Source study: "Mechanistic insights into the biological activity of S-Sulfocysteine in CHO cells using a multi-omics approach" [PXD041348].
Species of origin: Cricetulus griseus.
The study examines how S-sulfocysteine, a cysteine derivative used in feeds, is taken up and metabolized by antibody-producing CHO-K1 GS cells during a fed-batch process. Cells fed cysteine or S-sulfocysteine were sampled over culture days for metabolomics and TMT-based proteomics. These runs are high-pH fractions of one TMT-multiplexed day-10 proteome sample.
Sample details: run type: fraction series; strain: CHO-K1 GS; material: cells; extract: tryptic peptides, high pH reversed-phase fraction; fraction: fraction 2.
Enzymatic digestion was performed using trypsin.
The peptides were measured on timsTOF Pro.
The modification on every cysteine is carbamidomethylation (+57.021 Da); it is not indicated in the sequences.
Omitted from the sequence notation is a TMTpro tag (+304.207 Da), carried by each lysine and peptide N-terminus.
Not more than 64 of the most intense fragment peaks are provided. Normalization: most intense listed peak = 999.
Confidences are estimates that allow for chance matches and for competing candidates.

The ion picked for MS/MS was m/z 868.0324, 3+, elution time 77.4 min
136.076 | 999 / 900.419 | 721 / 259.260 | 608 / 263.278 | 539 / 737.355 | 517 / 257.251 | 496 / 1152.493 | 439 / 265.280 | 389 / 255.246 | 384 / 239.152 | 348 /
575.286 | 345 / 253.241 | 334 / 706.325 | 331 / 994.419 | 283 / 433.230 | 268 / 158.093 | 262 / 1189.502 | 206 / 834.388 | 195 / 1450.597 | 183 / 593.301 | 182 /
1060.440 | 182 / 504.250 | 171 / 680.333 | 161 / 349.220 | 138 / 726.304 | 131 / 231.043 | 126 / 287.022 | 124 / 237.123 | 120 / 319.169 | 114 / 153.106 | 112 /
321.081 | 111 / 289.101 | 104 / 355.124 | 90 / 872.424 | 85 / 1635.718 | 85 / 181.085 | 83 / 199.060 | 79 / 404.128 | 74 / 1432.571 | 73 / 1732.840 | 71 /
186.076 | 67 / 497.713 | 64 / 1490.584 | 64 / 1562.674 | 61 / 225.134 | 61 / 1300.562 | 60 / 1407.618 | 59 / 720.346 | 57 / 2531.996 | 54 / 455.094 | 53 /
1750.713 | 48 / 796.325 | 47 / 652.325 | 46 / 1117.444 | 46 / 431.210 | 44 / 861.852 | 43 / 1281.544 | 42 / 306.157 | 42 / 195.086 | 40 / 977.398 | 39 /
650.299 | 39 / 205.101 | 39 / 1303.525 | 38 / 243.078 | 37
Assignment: QCSGYCENFGTCQMAANGSR
Conf.: 99%
Intensity explained: 50% | Backbone bonds with an ion: 14 of 19 | Residues whose order the peaks leave open: Q1-C2, G10-T11, A16-N17, G18-R20
Ion assignments:
imm(Y): 136.076
b5: 900.419
b4: 737.355
y11: 1152.493
y6: 575.286
y7: 706.325
y9: 994.419
y1-NH3: 158.093
b7: 1189.502
y8: 834.388
b9: 1450.597
b2: 593.301
b6: 1060.440
y5: 504.250
b3: 680.333
y3: 319.169
a5: 872.424
b9-H2O: 1432.571
y9++: 497.713
b10-NH3: 1490.584
b12-H2O: 1750.713
y12-H2O: 1281.544
y9-NH3: 977.398
b8: 1303.525